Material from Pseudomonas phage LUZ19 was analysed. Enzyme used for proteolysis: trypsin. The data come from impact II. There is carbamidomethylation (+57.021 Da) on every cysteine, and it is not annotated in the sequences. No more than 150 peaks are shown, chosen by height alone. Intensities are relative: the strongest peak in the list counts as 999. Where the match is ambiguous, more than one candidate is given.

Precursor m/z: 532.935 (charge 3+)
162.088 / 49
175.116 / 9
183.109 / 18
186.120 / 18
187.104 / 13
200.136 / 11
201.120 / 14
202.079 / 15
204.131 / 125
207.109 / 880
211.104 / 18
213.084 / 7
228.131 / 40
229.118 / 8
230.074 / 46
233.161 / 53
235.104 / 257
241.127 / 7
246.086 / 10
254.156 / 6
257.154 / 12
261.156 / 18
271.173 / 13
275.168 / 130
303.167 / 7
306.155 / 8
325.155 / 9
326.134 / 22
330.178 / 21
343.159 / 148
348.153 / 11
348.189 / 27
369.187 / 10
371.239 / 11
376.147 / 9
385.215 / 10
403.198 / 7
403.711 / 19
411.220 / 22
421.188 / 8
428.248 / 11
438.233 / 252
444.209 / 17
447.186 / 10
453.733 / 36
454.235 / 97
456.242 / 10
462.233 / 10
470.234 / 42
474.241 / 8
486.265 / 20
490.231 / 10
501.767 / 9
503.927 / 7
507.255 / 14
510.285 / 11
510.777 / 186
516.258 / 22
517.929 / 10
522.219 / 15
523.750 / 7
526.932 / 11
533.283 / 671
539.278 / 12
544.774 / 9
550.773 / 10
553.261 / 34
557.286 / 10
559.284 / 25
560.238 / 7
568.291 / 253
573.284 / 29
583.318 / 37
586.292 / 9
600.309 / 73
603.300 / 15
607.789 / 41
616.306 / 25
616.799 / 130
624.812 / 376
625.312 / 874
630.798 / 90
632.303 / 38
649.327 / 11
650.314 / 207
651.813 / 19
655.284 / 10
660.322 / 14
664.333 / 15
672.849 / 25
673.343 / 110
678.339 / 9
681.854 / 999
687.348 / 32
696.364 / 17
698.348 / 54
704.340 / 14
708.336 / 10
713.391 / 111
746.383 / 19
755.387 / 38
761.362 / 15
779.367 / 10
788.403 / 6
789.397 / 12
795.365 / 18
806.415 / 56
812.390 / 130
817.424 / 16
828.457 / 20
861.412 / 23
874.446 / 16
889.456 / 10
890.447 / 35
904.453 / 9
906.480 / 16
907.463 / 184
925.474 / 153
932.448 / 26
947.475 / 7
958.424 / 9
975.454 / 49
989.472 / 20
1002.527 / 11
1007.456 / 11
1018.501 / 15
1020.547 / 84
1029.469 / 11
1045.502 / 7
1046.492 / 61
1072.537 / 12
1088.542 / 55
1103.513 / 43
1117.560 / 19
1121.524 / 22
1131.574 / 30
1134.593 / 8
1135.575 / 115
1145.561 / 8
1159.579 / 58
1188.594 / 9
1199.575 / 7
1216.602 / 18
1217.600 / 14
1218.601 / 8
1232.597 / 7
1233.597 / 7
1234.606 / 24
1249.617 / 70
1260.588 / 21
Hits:
1. SFLNDLTRPN(deam)YAGK 99%
Modified residues: deamidation on N10 | Share of listed intensity explained: 52% | Organism: Pseudomonas phage | Order not shown by the fragments: A12-K14
Interpreted peaks: y3 275.168, y4 438.233, y5 553.261, y6 650.314, y7 806.415, y7^2 403.711, y8 907.463, y8^2 454.235, y9 1020.547, y9^2 510.777, y10 1135.575, y10^2 568.291, y11 1249.617, y11^2 625.312, y12^2 681.854, y13^2 755.387, y13^3 503.927, b2 235.104, b3 348.189, b4 462.233, b10 1159.579, y8-H2O 889.456, y9-H2O 1002.527, y9-H2O^2 501.767, y10-H2O 1117.560, y10-H2O^2 559.284, y11-NH3 1232.597, y11-H2O^2 616.306, y11-NH3^2 616.799, y12-H2O^2 672.849, y12-NH3^2 673.343, y13-H2O^2 746.383, b3-H2O 330.178, b5-NH3 560.238, a10 1131.574, prec-H2O^3 526.932, int DL 229.118, int LND 343.159, int RPN(deam) 369.187, int LTR 371.239, int NDLT 444.209, int PN(deam)YA 447.186, int LNDL 456.242, int TRPN(deam) 470.234, int DLTR 486.265, int FLND 490.231, y11-NH3 isotope 1233.597